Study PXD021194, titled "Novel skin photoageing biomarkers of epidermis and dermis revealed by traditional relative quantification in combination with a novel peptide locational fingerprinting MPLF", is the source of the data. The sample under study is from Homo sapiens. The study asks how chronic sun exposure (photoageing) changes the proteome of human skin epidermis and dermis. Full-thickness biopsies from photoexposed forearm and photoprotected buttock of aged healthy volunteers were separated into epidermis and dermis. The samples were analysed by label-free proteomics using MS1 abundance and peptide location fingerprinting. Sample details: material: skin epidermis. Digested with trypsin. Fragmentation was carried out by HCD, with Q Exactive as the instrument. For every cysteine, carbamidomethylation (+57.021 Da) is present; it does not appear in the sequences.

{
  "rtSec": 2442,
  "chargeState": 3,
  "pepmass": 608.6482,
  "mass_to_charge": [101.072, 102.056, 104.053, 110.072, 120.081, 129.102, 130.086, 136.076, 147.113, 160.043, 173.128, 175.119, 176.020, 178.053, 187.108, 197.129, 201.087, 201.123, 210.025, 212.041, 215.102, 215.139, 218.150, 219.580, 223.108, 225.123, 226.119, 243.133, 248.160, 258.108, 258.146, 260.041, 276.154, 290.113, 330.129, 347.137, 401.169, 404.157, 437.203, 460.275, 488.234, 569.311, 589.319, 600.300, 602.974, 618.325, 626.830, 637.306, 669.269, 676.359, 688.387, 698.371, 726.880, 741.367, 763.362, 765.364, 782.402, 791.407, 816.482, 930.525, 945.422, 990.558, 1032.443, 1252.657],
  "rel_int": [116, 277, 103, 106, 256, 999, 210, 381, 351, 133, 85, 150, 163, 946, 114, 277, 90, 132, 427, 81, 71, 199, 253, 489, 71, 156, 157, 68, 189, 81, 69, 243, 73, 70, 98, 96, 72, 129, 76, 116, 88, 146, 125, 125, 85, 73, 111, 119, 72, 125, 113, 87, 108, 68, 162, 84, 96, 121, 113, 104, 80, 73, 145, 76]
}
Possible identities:
1. KDVDAAYMNKVELEAK - 0.85
2. other - 0.15
Calculated mass: 1822.9135 Da | Measured neutral mass: 1822.923 Da | Order not fixed by the main ion series: K1-V3, D4-A6, L13-E14
Annotated peaks: immonium E = 102.056, immonium M = 104.053, y1-H2O+ = 129.102, y1-NH3+ = 130.086, immonium Y = 136.076, y1+ = 147.113, y2-NH3+ = 201.123, y2+ = 218.150, b2-H2O+ = 226.119, DAA internal = 258.108, DVD internal = 330.129, DVDA internal = 401.169, y4+ = 460.275, y5+ = 589.319, b6+ = 600.300, prec-NH3+++ = 602.974, y6+ = 688.387, y13++ = 741.367, b7+ = 763.362, y7+ = 816.482, y8+ = 930.525